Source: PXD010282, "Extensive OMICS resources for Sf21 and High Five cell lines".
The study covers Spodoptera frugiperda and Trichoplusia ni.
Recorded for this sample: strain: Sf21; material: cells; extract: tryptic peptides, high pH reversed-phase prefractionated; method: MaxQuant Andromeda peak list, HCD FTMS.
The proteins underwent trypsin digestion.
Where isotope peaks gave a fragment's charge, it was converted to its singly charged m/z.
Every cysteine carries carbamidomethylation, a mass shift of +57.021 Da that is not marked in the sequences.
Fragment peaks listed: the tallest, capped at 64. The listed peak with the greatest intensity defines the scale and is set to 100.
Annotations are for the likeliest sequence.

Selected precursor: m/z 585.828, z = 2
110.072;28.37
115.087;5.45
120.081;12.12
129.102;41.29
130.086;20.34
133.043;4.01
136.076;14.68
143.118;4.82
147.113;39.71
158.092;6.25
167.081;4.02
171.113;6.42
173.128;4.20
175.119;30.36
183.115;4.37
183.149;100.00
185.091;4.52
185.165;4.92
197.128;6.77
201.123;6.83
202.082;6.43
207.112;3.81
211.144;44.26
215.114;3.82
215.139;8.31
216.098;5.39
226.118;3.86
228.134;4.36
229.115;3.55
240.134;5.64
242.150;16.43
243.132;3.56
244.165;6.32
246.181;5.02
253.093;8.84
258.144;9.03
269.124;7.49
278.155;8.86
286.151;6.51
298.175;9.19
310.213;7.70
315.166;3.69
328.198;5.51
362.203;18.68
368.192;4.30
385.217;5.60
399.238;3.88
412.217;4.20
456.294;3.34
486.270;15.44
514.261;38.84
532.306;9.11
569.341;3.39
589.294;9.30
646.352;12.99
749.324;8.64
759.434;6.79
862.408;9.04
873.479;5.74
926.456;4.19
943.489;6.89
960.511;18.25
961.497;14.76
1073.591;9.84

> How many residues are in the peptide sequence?
Residues: 11.

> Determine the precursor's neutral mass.
The neutral mass is 1169.641 Da, from (m/z − 1.00728) × 2.

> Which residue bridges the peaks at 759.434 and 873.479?
The gap comes to 114.045. The residue that fits is asparagine (N), residue mass 114.043.

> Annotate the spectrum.
183.15 a2, 211.14 b2, 129.10 y1-H2O, 147.11 y1, 130.09 y1-NH3, 362.20 y3, 960.51 y9, 646.35 y6, 1073.59 y10, 298.18 b3, 532.31 y5, 258.14 y2-NH3, 943.49 y9-NH3, 201.12 int(LS), 759.43 y7, 202.08 int(SN), 171.11 int(GL), 873.48 y8, 216.10 int(SQ), 143.12 int(GL-CO), 228.13 int(NL), 173.13 int(LS-CO), 412.22 b4, 315.17 y6-NH3++

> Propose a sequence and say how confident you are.
PLSNLNGLSQK (0.99)